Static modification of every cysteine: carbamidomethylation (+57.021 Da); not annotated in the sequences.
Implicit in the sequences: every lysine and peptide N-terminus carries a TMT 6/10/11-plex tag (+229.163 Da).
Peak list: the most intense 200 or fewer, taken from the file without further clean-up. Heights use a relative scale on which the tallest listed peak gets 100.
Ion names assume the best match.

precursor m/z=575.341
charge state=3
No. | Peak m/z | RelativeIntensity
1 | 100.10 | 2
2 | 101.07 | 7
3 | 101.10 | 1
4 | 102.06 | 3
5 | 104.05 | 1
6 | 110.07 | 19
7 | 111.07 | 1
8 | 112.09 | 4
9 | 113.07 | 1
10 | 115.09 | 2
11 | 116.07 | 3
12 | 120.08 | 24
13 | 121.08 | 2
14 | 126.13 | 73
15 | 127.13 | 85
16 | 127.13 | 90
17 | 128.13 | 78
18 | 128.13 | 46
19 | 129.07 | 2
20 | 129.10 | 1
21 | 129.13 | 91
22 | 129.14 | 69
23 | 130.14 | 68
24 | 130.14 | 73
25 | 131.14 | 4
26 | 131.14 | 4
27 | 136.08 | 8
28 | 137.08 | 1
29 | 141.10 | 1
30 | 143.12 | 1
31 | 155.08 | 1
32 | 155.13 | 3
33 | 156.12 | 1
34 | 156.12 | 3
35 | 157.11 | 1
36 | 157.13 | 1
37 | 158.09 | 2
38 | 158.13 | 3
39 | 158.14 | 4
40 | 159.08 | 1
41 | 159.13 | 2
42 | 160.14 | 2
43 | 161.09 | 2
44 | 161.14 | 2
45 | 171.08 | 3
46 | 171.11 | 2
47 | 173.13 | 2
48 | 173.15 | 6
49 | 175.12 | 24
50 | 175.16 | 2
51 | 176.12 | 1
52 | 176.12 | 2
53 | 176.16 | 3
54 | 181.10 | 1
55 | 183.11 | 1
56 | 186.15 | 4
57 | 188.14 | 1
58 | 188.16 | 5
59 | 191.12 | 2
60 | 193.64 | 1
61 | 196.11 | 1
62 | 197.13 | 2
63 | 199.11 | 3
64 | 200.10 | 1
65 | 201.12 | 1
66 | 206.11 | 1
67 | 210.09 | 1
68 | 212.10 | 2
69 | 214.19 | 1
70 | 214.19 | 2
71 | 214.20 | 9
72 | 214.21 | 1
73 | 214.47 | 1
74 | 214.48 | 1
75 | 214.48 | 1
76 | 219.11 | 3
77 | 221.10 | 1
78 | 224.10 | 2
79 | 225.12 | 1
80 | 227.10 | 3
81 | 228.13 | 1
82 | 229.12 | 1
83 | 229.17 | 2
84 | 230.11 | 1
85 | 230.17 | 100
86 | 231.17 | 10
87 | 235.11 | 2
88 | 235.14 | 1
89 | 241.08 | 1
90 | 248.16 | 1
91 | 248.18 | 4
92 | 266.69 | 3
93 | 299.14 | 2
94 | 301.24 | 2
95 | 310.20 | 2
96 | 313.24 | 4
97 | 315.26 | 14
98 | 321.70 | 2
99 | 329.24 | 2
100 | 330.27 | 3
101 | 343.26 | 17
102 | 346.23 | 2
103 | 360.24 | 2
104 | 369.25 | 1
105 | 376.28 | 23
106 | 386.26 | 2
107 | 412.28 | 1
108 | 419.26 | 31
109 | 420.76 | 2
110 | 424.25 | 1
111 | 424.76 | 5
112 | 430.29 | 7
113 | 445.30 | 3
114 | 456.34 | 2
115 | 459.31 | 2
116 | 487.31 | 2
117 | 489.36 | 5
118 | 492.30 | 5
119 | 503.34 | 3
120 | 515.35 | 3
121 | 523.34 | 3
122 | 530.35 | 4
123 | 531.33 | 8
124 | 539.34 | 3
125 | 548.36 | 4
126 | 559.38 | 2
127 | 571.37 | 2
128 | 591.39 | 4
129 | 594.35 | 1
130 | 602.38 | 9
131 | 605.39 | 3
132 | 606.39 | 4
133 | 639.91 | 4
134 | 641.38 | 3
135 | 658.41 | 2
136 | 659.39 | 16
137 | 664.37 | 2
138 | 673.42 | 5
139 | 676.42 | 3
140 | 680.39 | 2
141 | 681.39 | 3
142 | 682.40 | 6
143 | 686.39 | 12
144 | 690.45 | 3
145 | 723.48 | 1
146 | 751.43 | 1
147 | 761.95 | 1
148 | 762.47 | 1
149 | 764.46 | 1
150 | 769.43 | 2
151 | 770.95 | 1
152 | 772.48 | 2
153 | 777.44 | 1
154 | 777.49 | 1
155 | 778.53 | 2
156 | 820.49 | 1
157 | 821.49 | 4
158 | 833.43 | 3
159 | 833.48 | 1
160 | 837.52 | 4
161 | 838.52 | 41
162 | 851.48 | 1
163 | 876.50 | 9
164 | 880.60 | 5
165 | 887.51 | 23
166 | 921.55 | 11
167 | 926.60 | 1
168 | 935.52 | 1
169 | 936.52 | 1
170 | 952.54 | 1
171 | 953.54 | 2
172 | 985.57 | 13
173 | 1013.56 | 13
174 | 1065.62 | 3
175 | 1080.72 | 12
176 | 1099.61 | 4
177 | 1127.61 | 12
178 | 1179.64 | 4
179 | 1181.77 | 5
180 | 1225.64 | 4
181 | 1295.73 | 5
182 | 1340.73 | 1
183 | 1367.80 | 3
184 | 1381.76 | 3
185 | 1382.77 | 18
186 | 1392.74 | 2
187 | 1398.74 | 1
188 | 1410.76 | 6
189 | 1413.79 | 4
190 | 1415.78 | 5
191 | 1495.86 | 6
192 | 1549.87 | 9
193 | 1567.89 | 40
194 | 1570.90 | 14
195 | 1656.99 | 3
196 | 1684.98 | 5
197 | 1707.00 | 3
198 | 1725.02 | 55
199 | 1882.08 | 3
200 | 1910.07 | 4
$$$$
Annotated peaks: y1 +R 175.12, y2++ +K 266.69, y4 +AS 690.45, y5 +F 837.52, y5++ 419.26, y6 +D 952.54, y7 +L 1065.62, y10 +STQ 1381.76, b1 +I 343.26, b2 +S 430.29, b3 +T 531.33, b4 +Q 659.39, b5 +L 772.48, b6 +D 887.51, y1-H2O 157.11, y1-NH3 158.09, y2-NH3 515.35, y3-NH3 602.38, y4-NH3 673.42, y5-NH3 820.49, y6-NH3 935.52, b2-H2O 412.28, b4-H2O 641.38, a1 315.26, a3 503.34, imm. Q 101.07, imm. R-NH3 112.09, imm. F 120.08, intact tag 230.17, reporter 126.13, reporter 127.13, reporter 127.13, reporter 128.13, reporter 128.13, reporter 129.13, reporter 129.14, reporter 130.14, reporter 130.14, reporter 131.14, reporter 131.14, imm. F isotope 121.08, y1 isotope 176.12, intact tag isotope 231.17, y6-NH3 isotope 936.52
Rank 1: ISTQLDFASKR (prob. 99%)
PTMs: only the fixed ones | Share of listed intensity explained: 62% | Bonds covered: 9 of 10 | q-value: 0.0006 | Neutral mass: 1723.001 Da | Residues the ladder does not order: A8-S9

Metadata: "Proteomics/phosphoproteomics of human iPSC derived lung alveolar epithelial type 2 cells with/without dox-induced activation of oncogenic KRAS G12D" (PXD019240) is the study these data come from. The sample was taken from Homo sapiens. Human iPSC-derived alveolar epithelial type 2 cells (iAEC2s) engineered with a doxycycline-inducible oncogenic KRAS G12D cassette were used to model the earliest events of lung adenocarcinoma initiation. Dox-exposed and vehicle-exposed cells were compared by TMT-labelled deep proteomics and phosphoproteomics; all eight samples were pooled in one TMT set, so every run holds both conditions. Conditions of this sample: strain: iPSC line with NKX2-1 GFP and SFTPC tdTomato reporters; material: iPSC-derived alveolar epithelial type 2 cells; genotype: doxycycline-inducible KRAS G12D in AAVS1; extract: whole proteome; tmt mix: doxycycline vs vehicle. Cleavage enzyme: trypsin. Tandem mass spectra were obtained on Q Exactive HF-X. These are deconvoluted peaks, so an ion of higher charge, the precursor included, can appear at its 1+ m/z.